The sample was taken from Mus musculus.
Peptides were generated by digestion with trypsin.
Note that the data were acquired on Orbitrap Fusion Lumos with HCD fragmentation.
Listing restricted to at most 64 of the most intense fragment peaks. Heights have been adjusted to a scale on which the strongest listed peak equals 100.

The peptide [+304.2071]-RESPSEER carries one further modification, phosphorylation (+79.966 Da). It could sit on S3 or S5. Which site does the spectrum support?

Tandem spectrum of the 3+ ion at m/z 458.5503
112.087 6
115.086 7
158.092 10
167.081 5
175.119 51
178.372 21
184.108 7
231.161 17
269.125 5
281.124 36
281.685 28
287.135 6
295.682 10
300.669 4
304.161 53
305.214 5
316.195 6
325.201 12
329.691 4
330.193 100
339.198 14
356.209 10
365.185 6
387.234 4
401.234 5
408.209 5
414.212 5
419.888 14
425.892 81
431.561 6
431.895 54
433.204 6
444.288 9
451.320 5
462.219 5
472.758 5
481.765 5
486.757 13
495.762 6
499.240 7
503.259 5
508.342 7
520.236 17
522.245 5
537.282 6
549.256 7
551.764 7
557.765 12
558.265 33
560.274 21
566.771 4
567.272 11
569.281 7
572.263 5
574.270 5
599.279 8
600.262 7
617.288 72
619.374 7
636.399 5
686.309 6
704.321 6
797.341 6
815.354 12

Answer: S3 ([+304.2071]-RES[+79.9663]PSEER). S3 accounts for y4 at 520.236 and y5 at 617.288, which S5 cannot do.

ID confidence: very strong, 99%
Identified fragments: immonium R-NH3 = 112.087; y1-NH3 = 158.092; y1 = 175.119; b1²⁺ = 231.161; y2-NH3 = 287.135; b2²⁺ = 295.682; y2 = 304.161; whole tag = 305.214; b3-H3PO4²⁺ = 330.193; parent-H3PO4³⁺ = 425.892; y3 = 433.204; b5-H2O²⁺ = 462.219; b6-H3PO4²⁺ = 486.757; y4 = 520.236; y5-H2O = 599.279; b7²⁺ = 600.262; y5 = 617.288; y6-H3PO4 = 686.309; y7-H3PO4 = 815.354